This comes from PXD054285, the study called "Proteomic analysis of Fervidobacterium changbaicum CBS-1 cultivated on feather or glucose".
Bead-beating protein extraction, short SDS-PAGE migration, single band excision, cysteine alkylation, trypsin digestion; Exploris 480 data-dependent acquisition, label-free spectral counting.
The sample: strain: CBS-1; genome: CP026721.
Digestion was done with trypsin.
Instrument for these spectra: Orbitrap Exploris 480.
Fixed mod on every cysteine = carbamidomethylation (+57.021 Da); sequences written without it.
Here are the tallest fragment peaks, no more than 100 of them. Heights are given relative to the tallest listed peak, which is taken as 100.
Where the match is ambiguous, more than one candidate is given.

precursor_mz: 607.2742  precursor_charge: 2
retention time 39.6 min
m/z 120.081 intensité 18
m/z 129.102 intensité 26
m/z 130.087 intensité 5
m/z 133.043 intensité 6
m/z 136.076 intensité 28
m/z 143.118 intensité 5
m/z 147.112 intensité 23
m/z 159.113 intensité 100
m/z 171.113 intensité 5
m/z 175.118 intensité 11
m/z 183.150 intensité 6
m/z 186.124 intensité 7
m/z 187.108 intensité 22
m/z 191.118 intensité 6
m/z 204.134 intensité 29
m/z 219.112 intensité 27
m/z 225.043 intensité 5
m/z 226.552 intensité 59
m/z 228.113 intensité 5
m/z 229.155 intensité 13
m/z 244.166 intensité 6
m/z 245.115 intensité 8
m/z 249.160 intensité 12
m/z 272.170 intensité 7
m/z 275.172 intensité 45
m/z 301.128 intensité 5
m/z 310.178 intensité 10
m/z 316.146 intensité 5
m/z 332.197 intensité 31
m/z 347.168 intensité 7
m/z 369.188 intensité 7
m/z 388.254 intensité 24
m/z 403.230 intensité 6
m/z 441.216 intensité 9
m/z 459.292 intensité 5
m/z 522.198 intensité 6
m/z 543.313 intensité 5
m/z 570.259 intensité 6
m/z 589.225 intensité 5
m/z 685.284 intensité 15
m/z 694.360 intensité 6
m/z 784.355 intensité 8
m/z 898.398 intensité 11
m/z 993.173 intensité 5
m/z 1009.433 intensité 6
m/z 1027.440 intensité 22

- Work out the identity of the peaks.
  147.112 (y1), 310.178 (y2), 441.216 (y3), 570.259 (y4), 685.284 (y5), 784.355 (y6), 898.398 (y7), 1027.440 (y8), 187.108 (b2), 316.146 (b3), 129.102 (y1-H2O), 130.087 (y1-NH3), 1009.433 (y8-H2O), 159.113 (a2), 136.076 (Y immonium)

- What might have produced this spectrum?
  SVENVDEMYK [99%]

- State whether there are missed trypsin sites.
  The peptide contains none.

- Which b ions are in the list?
  b2 and b3.

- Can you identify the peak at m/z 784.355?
  The ion y6 accounts for m/z 784.355: the last 6 residues (VDEMYK), charge 1+.